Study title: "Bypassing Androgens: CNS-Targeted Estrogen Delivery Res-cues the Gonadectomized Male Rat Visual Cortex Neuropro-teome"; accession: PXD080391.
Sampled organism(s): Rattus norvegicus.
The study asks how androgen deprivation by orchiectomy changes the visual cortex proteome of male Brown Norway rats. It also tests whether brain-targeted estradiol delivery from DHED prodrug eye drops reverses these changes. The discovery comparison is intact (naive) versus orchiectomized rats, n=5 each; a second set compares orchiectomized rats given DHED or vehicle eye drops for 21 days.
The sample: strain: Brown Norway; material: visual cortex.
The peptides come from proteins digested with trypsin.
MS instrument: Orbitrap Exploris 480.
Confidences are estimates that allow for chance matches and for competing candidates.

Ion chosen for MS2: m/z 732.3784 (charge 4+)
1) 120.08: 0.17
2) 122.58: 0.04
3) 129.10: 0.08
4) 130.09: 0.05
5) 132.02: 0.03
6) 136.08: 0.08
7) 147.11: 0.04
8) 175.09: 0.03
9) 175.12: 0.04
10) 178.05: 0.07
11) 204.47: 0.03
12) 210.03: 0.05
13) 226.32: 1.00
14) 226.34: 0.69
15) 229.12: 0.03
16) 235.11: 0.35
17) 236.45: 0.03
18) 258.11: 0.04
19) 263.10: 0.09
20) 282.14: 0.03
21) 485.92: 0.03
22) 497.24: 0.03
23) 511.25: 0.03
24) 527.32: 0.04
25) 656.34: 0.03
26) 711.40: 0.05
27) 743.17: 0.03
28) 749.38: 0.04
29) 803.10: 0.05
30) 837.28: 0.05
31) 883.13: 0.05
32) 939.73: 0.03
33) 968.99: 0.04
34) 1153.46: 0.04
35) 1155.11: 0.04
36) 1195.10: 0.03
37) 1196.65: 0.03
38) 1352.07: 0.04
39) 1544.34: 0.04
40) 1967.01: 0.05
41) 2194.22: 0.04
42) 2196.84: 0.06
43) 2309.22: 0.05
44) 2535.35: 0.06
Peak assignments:
* 147.11 = y1
* 527.32 = y5
* 711.40 = y7
* 1196.65 = y11
* 1967.01 = y17
* 656.34 = y17(3+)
* 803.10 = y21(3+)
* 2535.35 = y23
* 263.10 = b2
* 129.10 = y1-H2O
* 130.09 = y1-NH3
* 235.11 = a2
* 258.11 = internal EGA
* 282.14 = internal PSP
* 120.08 = immonium F
* 136.08 = immonium Y
Ranked matches: {"DFEGAVDLLDKLNHYLEDKPSPPSVK": 0.90}
Modifications: none
Elemental formula: C132H204N32O43
Monoisotopic mass: 2925.4760 Da
Precursor error: +2.9 ppm
Explained intensity: 32%
Bonds covered: 8 of 25
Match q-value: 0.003
Protein: Exocyst complex component 8 (Exoc8, O54924)
Residues: 343-368
Taxon: Rattus norvegicus
Measured neutral mass: 2925.484 Da
Order not shown by the fragments: D1-F2, G4-A5, V6-L9, D10-Y15, L16-K19, P20-S21, P22-V25